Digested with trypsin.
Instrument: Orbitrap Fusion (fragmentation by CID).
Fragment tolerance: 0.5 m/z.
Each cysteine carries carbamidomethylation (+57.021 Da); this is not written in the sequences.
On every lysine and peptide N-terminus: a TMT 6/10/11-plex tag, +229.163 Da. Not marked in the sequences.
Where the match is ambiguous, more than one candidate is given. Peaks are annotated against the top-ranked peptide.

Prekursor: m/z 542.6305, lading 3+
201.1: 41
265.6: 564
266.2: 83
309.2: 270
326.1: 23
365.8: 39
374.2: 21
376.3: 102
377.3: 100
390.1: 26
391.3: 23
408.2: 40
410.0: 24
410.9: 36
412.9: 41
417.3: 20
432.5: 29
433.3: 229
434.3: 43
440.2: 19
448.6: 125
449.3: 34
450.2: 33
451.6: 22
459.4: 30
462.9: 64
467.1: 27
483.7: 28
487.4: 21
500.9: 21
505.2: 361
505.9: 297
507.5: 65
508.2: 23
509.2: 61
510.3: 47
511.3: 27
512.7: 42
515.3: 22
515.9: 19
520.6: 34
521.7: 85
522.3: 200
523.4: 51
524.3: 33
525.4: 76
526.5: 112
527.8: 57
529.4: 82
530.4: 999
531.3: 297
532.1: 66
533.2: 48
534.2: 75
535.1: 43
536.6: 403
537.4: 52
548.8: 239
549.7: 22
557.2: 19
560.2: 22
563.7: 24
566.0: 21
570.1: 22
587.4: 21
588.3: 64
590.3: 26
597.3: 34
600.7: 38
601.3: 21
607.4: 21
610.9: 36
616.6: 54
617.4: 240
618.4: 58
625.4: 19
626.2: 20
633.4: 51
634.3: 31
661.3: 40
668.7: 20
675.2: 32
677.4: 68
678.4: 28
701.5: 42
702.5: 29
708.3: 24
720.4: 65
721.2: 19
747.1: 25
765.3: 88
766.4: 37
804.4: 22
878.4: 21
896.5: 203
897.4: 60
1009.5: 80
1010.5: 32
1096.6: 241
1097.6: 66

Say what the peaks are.
- y1 +K, 376.3
- y2 +G, 433.3
- y3 +P, 530.4
- y3^2, 265.6
- y4 +S, 617.4
- y4^2, 309.2
- y5^2 +L, 365.8
- b4, 708.3
- b5 +G, 765.3
- b6 +M, 896.5
- b6^2, 448.6
- b7 +L, 1009.5
- b7^2, 505.2
- b8 +S, 1096.6
- b8^2, 548.8
- parent-18^3, 536.6
- y2 iso1, 434.3
- y3 iso1, 531.3
- y4 iso1, 618.4
- b5 iso1, 766.4
- b6 iso1, 897.4
- b7 iso1, 1010.5
- b8 iso1, 1097.6

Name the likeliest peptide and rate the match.
1. M(+15.99)PSFGMLSPGK	99%

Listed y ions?
y1, y2, y3, y4 and y5.

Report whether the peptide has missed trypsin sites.
There are none.

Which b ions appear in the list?
b4, b5, b6, b7 and b8.

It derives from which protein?
Protein AHNAK2 (AHNAK2, Q8IVF2), residues 4470 to 4480.